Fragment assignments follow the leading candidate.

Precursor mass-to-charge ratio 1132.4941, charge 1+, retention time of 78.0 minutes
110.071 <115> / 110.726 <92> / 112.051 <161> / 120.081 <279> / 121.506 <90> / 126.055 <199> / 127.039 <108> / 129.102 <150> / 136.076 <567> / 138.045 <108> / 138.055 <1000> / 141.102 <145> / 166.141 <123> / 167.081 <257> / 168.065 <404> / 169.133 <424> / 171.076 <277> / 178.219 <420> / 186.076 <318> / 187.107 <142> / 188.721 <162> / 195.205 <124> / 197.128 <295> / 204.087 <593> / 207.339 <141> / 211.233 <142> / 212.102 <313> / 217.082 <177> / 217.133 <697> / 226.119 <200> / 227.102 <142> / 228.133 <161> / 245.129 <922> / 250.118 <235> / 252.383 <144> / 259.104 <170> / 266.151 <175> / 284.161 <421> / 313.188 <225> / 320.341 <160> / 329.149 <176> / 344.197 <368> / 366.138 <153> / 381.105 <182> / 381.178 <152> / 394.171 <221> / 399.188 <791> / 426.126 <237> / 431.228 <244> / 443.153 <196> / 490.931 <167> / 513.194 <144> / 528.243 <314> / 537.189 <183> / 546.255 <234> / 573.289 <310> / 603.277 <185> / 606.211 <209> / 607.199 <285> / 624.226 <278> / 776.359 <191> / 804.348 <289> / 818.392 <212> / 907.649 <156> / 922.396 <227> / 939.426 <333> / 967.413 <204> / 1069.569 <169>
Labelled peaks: {"y2": 329.149, "b2": 245.129, "b3": 344.197, "b4": 431.228, "b5": 546.255, "b6": 603.277, "b8": 804.348, "b9": 967.413, "b5-H2O": 528.243, "a2": 217.133, "a8": 776.359, "internal-GSN": 259.104, "internal-PVS-H2O": 266.151, "internal-PVS": 284.161, "internal-PVSD": 399.188, "Imm-F": 120.081, "Imm-Y": 136.076}
Interpretation: FPVSDGSNYF
Reliability: 0.99
Could also be: none close
Mass error: -0.4 ppm | Cleavages seen: 7 of 9 | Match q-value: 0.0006 | Protein match: GPI-anchor transamidase component PIGT (PIGT, Q969N2) | Location: 496-505 | Organism: Homo sapiens | Observed mass: 1131.487 Da | Order taken from the database: F1-P2, S7-N8

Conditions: Sample source (organism): Homo sapiens. Experimental condition: extract: HLA-I bound peptides (immunoprecipitation). The spectra come from peptides that were not subjected to protease digestion. The instrument was Orbitrap Fusion Lumos, and the fragmentation method was HCD.